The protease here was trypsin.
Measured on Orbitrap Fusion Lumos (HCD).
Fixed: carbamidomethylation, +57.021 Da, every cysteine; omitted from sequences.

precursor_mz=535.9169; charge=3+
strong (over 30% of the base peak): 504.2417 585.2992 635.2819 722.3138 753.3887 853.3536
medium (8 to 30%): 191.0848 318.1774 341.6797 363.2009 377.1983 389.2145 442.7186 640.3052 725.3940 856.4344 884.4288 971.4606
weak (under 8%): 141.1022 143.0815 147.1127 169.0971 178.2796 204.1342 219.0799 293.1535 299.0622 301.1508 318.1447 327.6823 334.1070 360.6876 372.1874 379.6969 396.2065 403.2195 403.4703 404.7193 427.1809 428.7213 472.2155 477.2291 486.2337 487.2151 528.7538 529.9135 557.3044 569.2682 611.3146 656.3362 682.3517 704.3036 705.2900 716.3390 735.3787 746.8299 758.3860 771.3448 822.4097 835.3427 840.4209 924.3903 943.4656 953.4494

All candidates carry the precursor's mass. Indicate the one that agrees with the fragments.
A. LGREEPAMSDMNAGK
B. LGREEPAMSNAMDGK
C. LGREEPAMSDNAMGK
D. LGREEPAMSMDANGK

Option: D; peptide: LGREEPAMSMDANGK. Count of matched b and y ions: 20 for A, 19 for B, 19 for C and 22 for D.

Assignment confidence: confident, 99%
Identified fragments:
- y1+, 147.1127
- y2+, 204.1342
- y3+, 318.1774
- y4+, 389.2145
- y5+, 504.2417
- y6+, 635.2819
- y6++, 318.1447
- y7+, 722.3138
- y8+, 853.3536
- y8++, 427.1809
- y9+, 924.3903
- y14++, 746.8299
- b5+, 585.2992
- b5++, 293.1535
- b6+, 682.3517
- b6++, 341.6797
- b7+, 753.3887
- b7++, 377.1983
- b8+, 884.4288
- b8++, 442.7186
- b9+, 971.4606
- b9++, 486.2337
- y3-NH3+, 301.1508
- y4-NH3+, 372.1874
- y5-NH3+, 487.2151
- y7-H2O+, 704.3036
- y7-NH3+, 705.2900
- y8-H2O+, 835.3427
- b7-H2O+, 735.3787
- b9-H2O+, 953.4494
- b9-H2O++, 477.2291
- a5+, 557.3044
- a7+, 725.3940
- a8+, 856.4344
- a9+, 943.4656
- precursor-H2O+++, 529.9135
- internal-PA-CO, 141.1022
- internal-PA, 169.0971
- internal-MS-CO, 191.0848
- internal-MS, 219.0799
- internal-SMD, 334.1070
- internal-GREE, 472.2155